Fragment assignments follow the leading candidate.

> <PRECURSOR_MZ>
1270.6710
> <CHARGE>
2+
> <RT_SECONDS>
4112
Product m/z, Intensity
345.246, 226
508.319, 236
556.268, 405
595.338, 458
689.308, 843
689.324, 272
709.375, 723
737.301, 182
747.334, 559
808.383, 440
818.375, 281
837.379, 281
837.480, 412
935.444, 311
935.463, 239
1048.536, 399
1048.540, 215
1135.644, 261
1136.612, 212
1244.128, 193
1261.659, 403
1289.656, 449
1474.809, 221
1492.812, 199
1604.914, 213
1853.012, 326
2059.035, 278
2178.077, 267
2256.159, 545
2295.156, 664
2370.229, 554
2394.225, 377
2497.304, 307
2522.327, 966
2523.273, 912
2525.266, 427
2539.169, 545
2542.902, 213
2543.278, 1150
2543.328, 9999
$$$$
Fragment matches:
m/z 345.246: y3 +VVK
m/z 508.319: y4 +Y
m/z 595.338: y5 +S
m/z 709.375: y6 +N
m/z 837.480: y7 +K
m/z 1135.644: y10 +NAI
m/z 1492.812: y13 +Q(deam)LD
m/z 2256.159: y20
m/z 2370.229: y21 +N
m/z 689.308: b7
m/z 935.444: b9 +FV
m/z 1048.536: b10 +I
m/z 2295.156: b21
m/z 2394.225: b22 +V
m/z 1474.809: y13-H2O
m/z 556.268: b6-H2O
m/z 818.375: b8-H2O
m/z 2178.077: b20-H2O
m/z 1261.659: prec-H2O²⁺
Peptide candidates: {"AVNTSTDFVIQ(deam)LDNAIKNSYVVK": 0.60, "AVNTSTDFVIQLDN(deam)AIKNSYVVK": 0.30}
Positional isomers that this scan does not fully resolve.
Measured neutral mass: 2539.327 Da

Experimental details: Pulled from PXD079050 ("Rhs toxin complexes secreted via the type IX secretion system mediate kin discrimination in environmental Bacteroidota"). Sample from Chryseobacterium nematophagum. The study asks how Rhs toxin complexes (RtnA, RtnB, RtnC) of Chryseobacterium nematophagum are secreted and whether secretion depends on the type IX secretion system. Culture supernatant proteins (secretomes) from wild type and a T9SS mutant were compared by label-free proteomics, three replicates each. Protease: trypsin. The data come from timsTOF HT.